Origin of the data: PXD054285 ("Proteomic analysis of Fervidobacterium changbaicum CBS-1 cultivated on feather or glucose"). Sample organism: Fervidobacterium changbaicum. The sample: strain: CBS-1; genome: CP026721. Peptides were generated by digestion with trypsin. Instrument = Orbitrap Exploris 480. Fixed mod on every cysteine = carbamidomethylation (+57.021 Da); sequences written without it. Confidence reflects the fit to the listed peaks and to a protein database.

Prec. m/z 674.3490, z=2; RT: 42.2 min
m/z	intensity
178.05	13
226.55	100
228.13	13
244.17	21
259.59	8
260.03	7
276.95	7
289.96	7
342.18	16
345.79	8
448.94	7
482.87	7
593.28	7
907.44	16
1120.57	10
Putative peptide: INNVESYANVPK (90%)
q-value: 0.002
Protein: 4Fe-4S dicluster domain-containing protein (CBS1_01715, A0ABX5QUE9)
Location: 347-358
Observed mass: 1346.683 Da
Cleavage: one end was not made by the enzyme
Stretches of unproven order: I1-N2, E5-V10, P11-K12
Fragment ions: b2 228.13, y2 244.17, b3 342.18, y8 907.44, y10 1120.57